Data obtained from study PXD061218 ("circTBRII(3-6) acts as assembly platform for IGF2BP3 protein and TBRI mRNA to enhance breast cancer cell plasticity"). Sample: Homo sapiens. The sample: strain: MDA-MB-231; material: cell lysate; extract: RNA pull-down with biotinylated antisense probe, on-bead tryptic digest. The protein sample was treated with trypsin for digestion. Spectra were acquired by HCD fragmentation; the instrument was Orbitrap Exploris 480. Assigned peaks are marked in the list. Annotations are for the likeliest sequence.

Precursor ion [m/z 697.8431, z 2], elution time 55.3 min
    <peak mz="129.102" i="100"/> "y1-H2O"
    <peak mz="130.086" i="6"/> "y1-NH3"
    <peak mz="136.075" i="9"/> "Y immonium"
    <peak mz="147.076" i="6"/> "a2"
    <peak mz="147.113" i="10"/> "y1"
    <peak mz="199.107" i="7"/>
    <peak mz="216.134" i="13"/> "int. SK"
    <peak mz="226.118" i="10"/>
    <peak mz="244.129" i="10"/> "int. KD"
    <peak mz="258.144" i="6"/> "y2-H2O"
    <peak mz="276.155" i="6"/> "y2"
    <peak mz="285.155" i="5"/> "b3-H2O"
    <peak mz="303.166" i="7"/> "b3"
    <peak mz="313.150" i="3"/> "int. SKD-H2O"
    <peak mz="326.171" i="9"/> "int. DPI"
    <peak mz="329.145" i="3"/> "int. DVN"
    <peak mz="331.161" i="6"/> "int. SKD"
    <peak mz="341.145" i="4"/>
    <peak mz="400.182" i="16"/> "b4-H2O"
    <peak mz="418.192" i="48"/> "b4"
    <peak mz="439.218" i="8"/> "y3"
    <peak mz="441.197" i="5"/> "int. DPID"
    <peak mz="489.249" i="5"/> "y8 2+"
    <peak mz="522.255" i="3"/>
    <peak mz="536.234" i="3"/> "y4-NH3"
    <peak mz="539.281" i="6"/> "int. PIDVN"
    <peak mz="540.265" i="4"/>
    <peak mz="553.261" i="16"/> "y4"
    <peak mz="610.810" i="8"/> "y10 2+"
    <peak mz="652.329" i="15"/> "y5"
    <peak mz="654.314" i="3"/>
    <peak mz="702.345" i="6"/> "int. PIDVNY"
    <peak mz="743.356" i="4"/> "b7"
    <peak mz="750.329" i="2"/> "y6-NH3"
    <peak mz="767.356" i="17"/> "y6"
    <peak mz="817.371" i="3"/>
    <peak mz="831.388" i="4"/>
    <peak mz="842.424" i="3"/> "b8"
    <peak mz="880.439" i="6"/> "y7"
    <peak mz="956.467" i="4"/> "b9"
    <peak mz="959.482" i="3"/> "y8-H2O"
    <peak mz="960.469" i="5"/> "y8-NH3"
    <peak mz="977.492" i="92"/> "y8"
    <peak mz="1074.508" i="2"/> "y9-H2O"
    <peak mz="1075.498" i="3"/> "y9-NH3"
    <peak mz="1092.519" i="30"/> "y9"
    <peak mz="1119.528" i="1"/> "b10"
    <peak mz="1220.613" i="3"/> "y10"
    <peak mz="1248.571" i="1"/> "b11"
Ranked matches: {"SSKDPIDVNYEK": "99%"}
Mods: none
Chemical formula: C60H95N15O23
Mass error: -0.6 ppm
Bonds covered: 10 of 11
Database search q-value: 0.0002
Protein match: Poly [ADP-ribose] polymerase 1 (PARP1, P09874)
Residues: 785-796
Species: Homo sapiens
Neutral mass: 1393.672 Da
Residues the ladder does not order: none